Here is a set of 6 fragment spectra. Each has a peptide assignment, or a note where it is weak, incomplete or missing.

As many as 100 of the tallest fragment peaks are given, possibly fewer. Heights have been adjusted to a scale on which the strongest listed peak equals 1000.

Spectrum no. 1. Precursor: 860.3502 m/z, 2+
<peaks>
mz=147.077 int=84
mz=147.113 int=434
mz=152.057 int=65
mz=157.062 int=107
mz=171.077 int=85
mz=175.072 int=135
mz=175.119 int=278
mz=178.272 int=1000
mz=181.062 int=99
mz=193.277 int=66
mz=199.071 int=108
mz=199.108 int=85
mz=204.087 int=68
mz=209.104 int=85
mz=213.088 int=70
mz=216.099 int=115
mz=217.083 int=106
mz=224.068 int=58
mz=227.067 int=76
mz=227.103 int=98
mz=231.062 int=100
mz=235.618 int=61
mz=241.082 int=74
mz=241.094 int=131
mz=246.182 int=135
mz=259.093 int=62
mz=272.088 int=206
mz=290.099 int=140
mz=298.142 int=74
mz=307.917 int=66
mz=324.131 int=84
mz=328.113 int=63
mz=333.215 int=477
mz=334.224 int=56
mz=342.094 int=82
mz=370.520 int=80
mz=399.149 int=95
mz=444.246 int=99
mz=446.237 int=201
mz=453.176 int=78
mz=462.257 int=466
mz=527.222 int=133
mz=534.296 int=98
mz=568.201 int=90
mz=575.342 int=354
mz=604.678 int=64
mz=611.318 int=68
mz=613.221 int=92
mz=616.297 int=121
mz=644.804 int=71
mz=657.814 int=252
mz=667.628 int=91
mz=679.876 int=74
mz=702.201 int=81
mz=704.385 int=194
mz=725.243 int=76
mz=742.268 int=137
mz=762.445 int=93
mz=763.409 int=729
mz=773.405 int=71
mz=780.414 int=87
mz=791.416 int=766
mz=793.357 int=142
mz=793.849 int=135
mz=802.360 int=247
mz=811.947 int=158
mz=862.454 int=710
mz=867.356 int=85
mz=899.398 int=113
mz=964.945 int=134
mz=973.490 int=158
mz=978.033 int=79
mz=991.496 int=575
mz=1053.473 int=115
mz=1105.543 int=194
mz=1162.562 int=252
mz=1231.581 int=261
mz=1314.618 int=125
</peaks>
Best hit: SSDTS(ph)GNEASEIESVK
Conf.: good
Mods: phosphorylation on S5
Peak identities: 147.113 [y1], 246.182 [y2], 333.215 [y3], 462.257 [y4], 575.342 [y5], 704.385 [y6], 791.416 [y7], 862.454 [y8], 991.496 [y9], 1105.543 [y10], 1162.562 [y11], 175.072 [b2], 290.099 [b3], 444.246 [y4-H2O], 773.405 [y7-H2O], 973.490 [y9-H2O], 1231.581 [y12-H3PO4], 616.297 [y12-H3PO4^2+], 157.062 [b2-H2O], 272.088 [b3-H2O], 147.077 [a2], 199.071 [int. DT-H2O], 217.083 [int. DT], 334.224 [y3 13C]

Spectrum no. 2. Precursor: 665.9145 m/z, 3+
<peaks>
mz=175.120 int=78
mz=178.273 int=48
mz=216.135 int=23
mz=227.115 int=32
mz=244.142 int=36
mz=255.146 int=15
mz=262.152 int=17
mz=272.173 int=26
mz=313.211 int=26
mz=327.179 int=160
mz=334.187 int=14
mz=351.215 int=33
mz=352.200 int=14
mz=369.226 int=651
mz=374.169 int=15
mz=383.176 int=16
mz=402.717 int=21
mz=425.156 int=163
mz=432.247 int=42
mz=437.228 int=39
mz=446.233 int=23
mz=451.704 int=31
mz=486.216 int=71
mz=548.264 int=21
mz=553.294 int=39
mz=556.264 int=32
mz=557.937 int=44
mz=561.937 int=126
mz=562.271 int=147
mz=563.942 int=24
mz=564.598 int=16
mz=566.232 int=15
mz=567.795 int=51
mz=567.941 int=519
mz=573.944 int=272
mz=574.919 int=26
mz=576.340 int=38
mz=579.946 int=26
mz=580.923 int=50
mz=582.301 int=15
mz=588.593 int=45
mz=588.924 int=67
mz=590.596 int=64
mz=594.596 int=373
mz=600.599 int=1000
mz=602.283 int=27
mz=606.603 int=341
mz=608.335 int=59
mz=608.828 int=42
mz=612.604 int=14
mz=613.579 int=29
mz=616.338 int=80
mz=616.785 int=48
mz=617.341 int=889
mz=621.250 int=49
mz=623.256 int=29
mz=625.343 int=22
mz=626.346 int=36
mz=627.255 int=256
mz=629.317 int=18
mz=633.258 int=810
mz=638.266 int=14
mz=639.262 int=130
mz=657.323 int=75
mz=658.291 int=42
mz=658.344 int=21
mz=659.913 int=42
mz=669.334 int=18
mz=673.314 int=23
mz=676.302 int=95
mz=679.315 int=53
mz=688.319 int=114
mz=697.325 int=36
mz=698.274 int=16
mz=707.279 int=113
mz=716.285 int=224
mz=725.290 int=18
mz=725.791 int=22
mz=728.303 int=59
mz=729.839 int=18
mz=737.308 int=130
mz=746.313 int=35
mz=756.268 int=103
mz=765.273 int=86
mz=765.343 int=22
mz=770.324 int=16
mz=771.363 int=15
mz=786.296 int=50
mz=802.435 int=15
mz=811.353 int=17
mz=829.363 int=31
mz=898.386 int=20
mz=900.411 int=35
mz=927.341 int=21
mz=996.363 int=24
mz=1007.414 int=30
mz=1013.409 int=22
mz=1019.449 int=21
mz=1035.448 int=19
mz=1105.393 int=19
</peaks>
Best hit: SRT(ph)PSRHS(ph)C(cam)SGSS(ph)PPR
Conf.: fair
Could also be: SRT(ph)PSRHS(ph)C(cam)SGS(ph)SPPR (speculative)
The peaks do not settle the modification site.
Peak identities for the leading candidate: 175.120 [y1], 272.173 [y2], 369.226 [y3], 623.256 [y5], 927.341 [y8], 786.296 [y13^2+], 244.142 [b2], 425.156 [b3], 765.343 [b6], 383.176 [b6^2+], 451.704 [b7^2+], 255.146 [y2-NH3], 351.215 [y3-H2O], 352.200 [y3-NH3], 582.301 [y6-H3PO4], 669.334 [y7-H3PO4], 829.363 [y8-H3PO4], 996.363 [y9-H3PO4], 737.308 [y13-H3PO4^2+], 227.115 [b2-NH3], 327.179 [b3-H3PO4], 334.187 [b6-H3PO4^2+], 374.169 [b6-H2O^2+], 402.717 [b7-H3PO4^2+], 486.216 [b8-H3PO4^2+], 566.232 [b9-H3PO4^2+], 765.273 [b13-H3PO4^2+], 633.258 [p-H3PO4^3+], 659.913 [p-H2O^3+]

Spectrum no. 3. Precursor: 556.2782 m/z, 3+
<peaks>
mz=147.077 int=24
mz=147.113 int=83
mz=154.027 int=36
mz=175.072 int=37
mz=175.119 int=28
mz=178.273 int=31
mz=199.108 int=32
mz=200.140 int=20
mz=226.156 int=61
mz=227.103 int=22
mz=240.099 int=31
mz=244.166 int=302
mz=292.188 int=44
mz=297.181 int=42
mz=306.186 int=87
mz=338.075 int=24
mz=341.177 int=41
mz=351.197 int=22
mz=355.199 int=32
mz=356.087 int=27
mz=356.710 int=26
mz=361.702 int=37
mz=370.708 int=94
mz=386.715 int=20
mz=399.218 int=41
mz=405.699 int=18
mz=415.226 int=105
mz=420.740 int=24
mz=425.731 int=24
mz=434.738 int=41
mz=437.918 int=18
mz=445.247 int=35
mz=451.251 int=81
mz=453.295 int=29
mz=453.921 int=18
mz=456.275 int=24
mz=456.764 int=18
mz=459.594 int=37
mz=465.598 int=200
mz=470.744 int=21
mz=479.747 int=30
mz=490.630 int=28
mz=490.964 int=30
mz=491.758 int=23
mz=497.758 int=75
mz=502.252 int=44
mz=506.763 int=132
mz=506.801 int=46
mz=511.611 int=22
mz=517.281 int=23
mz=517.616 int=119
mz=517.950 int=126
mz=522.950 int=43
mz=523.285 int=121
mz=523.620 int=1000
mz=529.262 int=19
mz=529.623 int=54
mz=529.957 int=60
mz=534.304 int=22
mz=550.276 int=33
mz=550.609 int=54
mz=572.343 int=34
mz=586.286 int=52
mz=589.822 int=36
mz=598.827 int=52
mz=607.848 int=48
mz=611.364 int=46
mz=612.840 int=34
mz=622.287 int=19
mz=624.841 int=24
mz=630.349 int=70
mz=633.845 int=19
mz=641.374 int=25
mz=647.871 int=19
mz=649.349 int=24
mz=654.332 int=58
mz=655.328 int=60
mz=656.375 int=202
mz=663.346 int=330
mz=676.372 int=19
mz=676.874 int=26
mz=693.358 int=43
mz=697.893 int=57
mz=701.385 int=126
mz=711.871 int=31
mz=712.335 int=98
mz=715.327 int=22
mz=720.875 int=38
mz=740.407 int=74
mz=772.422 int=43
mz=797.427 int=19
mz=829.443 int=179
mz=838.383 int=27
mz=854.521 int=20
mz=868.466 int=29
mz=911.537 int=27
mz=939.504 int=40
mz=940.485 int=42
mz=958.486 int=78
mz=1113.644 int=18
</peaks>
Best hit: RKVS(ph)SAEGAAKEEPK
Conf.: fair
Could also be: RKVSS(ph)AEGAAKEEPK (speculative)
The peaks do not settle the modification site.
Peak identities for the leading candidate: 147.113 [y1], 244.166 [y2], 502.252 [y4], 630.349 [y5], 701.385 [y6], 351.197 [y6^2+], 772.422 [y7], 386.715 [y7^2+], 829.443 [y8], 415.226 [y8^2+], 958.486 [y9], 479.747 [y9^2+], 838.383 [b7], 712.335 [b13^2+], 226.156 [y2-H2O], 355.199 [y3-H2O], 940.485 [y9-H2O], 470.744 [y9-H2O^2+], 453.295 [b4-H3PO4], 611.364 [b6-H3PO4], 306.186 [b6-H3PO4^2+], 740.407 [b7-H3PO4], 370.708 [b7-H3PO4^2+], 797.427 [b8-H3PO4], 399.218 [b8-H3PO4^2+], 868.466 [b9-H3PO4], 434.738 [b9-H3PO4^2+], 939.504 [b10-H3PO4], 534.304 [b11-H3PO4^2+], 598.827 [b12-H3PO4^2+], 663.346 [b13-H3PO4^2+], 711.871 [b14-H3PO4^2+], 523.620 [p-H3PO4^3+], 550.276 [p-H2O^3+], 199.108 [int. EP-CO], 200.140 [int. AK], 227.103 [int. EP], 550.609 [p-H2O^3+ 13C]

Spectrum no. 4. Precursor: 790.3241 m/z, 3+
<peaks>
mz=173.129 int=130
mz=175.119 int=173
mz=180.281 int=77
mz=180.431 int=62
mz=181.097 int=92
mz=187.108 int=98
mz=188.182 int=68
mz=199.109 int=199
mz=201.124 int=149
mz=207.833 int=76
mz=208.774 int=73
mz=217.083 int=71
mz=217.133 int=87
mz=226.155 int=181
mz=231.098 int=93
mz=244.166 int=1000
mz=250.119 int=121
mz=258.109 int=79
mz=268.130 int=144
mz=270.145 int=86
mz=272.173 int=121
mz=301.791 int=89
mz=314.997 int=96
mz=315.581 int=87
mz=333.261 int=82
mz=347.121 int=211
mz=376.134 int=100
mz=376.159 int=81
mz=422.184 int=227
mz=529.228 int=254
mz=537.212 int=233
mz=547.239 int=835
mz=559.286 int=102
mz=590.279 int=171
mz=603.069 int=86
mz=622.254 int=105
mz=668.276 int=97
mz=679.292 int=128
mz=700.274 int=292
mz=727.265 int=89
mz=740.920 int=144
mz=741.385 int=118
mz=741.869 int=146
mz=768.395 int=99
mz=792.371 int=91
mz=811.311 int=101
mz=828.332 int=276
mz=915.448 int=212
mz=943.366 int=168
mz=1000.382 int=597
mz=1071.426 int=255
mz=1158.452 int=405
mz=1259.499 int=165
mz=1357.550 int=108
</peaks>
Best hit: LSS(ph)LSSQTEPTSAGDQYDC(cam)SR
Conf.: speculative
Could also be: LSSLSS(ph)QTEPTSAGDQYDC(cam)SR (speculative); LSSLS(ph)SQTEPTSAGDQYDC(cam)SR (speculative); LSSLSSQT(ph)EPTSAGDQYDC(cam)SR (speculative)
The peaks do not settle the modification site.
Peak identities for the leading candidate: 175.119 [y1], 422.184 [y3], 537.212 [y4], 700.274 [y5], 828.332 [y6], 943.366 [y7], 1000.382 [y8], 1071.426 [y9], 1158.452 [y10], 1259.499 [y11], 201.124 [b2], 811.311 [y6-NH3], 270.145 [b3-H3PO4], 915.448 [b9-H3PO4], 173.129 [a2], 529.228 [int. PTSAGD]

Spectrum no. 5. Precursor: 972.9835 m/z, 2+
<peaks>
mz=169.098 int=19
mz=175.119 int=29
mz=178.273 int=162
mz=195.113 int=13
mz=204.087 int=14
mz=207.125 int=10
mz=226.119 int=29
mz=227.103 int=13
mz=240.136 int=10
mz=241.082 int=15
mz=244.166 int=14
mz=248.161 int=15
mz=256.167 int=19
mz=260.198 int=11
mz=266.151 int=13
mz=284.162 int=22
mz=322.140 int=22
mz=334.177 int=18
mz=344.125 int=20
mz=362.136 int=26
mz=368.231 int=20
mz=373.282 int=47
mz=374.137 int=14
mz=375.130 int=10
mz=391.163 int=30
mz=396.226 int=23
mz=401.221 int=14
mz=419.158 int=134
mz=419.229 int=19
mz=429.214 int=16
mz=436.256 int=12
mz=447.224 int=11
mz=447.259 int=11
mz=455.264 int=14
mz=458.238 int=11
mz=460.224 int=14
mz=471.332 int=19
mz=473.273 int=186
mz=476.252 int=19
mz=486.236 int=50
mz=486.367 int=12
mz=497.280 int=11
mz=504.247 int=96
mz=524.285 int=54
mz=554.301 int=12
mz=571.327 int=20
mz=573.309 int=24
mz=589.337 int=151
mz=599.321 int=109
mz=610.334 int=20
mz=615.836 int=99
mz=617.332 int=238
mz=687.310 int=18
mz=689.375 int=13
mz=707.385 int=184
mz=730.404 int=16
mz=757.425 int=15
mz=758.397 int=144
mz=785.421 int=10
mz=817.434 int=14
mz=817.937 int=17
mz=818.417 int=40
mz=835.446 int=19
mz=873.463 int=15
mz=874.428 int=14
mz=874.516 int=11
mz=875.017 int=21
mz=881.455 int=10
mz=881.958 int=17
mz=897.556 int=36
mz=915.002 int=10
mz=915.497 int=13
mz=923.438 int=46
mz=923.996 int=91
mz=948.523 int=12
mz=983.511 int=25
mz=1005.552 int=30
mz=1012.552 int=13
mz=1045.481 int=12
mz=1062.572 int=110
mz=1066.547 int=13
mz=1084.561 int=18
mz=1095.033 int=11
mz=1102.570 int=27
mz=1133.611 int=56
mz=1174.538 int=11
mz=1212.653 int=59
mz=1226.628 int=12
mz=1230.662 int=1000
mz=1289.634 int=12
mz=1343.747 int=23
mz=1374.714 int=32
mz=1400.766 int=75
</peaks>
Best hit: IS(ph)TYGLPAGGIQPHPQTK
Conf.: fair
Could also be: IST(ph)YGLPAGGIQPHPQTK (speculative)
The peaks do not settle the modification site.
Peak identities for the leading candidate: 248.161 [y2], 473.273 [y4], 610.334 [y5], 707.385 [y6], 835.446 [y7], 948.523 [y8], 1005.552 [y9], 1062.572 [y10], 1133.611 [y11], 1230.662 [y12], 615.836 [y12^2+], 1343.747 [y13], 1400.766 [y14], 455.264 [y4-H2O], 689.375 [y6-H2O], 817.434 [y7-H2O], 818.417 [y7-NH3], 1212.653 [y12-H2O], 284.162 [b3-H3PO4], 447.224 [b4-H3PO4], 504.247 [b5-H3PO4], 617.332 [b6-H3PO4], 785.421 [b8-H3PO4], 1012.552 [b11-H3PO4], 1374.714 [b14-H3PO4], 923.996 [p-H3PO4^2+], 169.098 [int. PA], 226.119 [int. QP], 322.140 [int. TYG], 334.177 [int. YGL], 396.226 [int. GIQP], 460.224 [int. QPHP], 524.285 [int. PAGGIQ]

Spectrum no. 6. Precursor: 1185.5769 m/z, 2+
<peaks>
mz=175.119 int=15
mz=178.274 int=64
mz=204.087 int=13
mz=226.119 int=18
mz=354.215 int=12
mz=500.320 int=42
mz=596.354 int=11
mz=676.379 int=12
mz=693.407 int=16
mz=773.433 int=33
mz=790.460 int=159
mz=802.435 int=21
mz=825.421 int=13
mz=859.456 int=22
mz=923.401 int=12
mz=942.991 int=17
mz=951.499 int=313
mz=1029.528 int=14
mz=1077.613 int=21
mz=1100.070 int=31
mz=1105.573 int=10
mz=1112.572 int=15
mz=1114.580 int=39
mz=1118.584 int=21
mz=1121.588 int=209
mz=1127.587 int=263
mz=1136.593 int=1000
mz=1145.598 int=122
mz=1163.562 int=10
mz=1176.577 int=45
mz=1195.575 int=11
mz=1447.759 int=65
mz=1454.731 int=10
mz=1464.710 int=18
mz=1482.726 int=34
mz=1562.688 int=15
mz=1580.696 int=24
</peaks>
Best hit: not identified

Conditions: Organisms in this study: Saccharomyces cerevisiae and Homo sapiens. Spectra from Orbitrap Fusion Lumos.